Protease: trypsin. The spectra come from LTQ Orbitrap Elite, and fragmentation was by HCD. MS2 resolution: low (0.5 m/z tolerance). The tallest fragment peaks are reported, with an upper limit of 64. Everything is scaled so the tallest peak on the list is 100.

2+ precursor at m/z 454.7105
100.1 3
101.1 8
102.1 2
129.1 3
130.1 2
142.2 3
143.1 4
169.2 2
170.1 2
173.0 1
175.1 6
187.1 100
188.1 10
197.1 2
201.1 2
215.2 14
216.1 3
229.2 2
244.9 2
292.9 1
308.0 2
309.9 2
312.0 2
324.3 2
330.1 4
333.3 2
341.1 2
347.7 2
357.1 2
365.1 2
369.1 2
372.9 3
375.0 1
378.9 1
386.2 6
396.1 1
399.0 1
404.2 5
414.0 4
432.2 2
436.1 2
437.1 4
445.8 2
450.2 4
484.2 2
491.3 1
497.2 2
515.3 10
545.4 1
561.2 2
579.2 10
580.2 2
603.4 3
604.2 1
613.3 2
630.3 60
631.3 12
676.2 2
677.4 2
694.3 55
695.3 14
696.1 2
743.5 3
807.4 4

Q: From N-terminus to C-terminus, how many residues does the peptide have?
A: The peptide is 7 residues long.

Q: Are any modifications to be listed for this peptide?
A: Yes - oxidation on M6.

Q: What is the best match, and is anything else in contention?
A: TLDEQM[Oxidation]R
ID confidence: confident, 99%
Also possible: none close

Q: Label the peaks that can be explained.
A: y1 at 175.1; a2 at 187.1; b2 at 215.2; b3 at 330.1; y5^2+ at 347.7; y6^2+ at 404.2; y3 at 450.2; y4-18 at 561.2; y4 at 579.2; y4 iso1 at 580.2; y5 at 694.3; y5 iso1 at 695.3; y6 at 807.4

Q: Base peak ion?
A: That peak, m/z 187.1, is a2: the first 2 residues (TL), charge 1+, minus CO.

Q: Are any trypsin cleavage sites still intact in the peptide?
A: Zero missed sites.

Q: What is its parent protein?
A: Uncharacterized protein (Ccel_1342, B8I198, Ruminiclostridium cellulolyticum), residues 76 to 82.